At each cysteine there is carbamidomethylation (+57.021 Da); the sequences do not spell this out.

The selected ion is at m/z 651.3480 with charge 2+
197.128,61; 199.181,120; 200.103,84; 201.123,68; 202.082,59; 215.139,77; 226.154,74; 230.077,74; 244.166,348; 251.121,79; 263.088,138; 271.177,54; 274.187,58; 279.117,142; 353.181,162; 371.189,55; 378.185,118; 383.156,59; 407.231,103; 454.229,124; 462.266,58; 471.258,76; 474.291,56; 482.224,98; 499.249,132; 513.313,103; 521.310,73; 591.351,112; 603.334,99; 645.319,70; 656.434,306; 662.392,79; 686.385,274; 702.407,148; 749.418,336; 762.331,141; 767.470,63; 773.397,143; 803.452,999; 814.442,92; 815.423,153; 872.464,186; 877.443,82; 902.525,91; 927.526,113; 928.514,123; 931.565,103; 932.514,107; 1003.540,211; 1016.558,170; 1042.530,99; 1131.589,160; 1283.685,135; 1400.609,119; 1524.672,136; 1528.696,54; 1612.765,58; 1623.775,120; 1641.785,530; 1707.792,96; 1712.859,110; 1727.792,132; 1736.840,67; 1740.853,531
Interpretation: GLDNVTVEDLVK, 99%
PTMs: none
Elemental formula: C56H96N14O21
Mass error: -4.6 ppm
Share of listed intensity explained: 23%
Cleavages seen: 7 of 11
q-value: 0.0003
Protein: Transcription and mRNA export factor ENY2 (NEMVEDRAFT_v1g242695, A7S403)
Residues: 59-70
Observed mass: 1300.681 Da
Residues the ladder does not order: G1-L2, D9-K12
Assigned peaks: y4 (474.291) | y5 +E (603.334) | y6 +V (702.407) | y7 +T (803.452) | y8 +V (902.525) | y9 +N (1016.558) | y10 +D (1131.589) | b5 (499.249) | b4-NH3 (383.156) | b5-NH3 (482.224) | a5 (471.258)

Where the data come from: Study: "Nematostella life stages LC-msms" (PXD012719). In terms of species, the sample is from Nematostella vectensis. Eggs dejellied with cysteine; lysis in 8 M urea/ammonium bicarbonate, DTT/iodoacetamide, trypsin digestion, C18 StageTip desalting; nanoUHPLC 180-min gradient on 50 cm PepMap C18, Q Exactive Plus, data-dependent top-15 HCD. The protease used was trypsin. Where isotope peaks gave a fragment's charge, it was converted to its singly charged m/z.